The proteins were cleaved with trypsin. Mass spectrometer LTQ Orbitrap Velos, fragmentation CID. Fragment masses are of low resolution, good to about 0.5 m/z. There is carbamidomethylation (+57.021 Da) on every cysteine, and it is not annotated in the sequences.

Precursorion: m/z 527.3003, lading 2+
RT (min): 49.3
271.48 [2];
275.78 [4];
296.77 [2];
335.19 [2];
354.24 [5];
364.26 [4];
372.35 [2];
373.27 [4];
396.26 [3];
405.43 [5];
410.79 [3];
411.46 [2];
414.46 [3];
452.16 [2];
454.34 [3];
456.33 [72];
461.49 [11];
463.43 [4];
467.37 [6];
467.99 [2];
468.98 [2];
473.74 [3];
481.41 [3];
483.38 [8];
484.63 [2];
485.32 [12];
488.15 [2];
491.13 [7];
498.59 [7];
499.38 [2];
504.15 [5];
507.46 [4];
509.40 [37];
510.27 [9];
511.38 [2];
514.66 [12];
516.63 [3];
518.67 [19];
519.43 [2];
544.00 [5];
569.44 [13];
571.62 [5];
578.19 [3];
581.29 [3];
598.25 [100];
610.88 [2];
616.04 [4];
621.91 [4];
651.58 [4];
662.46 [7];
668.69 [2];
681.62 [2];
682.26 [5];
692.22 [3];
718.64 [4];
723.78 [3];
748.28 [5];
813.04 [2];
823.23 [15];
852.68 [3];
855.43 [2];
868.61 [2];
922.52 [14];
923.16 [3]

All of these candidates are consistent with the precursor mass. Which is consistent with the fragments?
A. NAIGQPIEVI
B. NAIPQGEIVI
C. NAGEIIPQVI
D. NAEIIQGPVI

Final answer: C, NAGEIIPQVI. Matches among the b and y ions: 6 for A, 6 for B, 9 for C and 3 for D.

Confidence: 0.99
Fragment annotation:
354.24: b4-H2O
456.33: y4
485.32: b5
569.44: y5
581.29: b6-NH3
598.25: b6
823.23: b8
868.61: y8
922.52: b9